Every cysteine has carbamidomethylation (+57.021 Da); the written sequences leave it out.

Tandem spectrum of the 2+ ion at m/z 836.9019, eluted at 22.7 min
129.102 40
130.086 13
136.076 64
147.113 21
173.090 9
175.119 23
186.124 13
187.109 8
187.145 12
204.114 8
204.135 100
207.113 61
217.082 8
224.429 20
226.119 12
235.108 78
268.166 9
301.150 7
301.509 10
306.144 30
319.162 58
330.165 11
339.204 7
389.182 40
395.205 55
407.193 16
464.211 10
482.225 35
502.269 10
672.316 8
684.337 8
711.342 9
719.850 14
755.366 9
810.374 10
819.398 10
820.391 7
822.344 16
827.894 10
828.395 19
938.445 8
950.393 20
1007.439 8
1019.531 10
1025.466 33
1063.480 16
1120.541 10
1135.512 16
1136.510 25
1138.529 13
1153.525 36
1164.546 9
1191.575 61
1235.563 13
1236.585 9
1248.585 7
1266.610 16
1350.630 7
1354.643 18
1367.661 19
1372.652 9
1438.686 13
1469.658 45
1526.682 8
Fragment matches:
| m/z | ion |
|---|---|
| 147.11 | y1 |
| 204.14 | y2 |
| 319.16 | y3 |
| 482.23 | y4 |
| 810.37 | y7 |
| 1025.47 | y9 |
| 1153.53 | y10 |
| 1266.61 | y11 |
| 1367.66 | y12 |
| 684.34 | y12^2+ |
| 1438.69 | y13 |
| 719.85 | y13^2+ |
| 755.37 | y14^2+ |
| 235.11 | b2 |
| 306.14 | b3 |
| 407.19 | b4 |
| 1019.53 | b9 |
| 1191.58 | b11 |
| 1354.64 | b12 |
| 1469.66 | b13 |
| 1526.68 | b14 |
| 129.10 | y1-H2O |
| 130.09 | y1-NH3 |
| 186.12 | y2-H2O |
| 187.11 | y2-NH3 |
| 301.15 | y3-H2O |
| 1135.51 | y10-H2O |
| 1350.63 | y12-NH3 |
| 711.34 | y13-NH3^2+ |
| 389.18 | b4-H2O |
| 502.27 | b5-H2O |
| 207.11 | a2 |
| 827.89 | precursor-H2O^2+ |
| 828.40 | precursor-NH3^2+ |
| 136.08 | Imm-Y |
Putative IDs:
1) YAATIQSQRGDYN(deam)GK - firm, 99%
Calculated mass: 1671.7853 Da
Precursor error: +2.4 ppm
Matched intensity: 71%
Bonds covered: 12 of 14
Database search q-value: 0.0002
Taxon: Streptomyces peucetius
Precursor neutral mass: 1671.789 Da
Residues whose order the peaks leave open: S7-Q8, G10-D11

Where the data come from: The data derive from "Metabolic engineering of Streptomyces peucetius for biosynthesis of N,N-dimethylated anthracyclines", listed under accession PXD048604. Species sampled: Streptomyces peucetius subsp. caesius. Enzymatic digestion was performed using trypsin. Fragmentation by HCD; spectra measured on Q Exactive HF.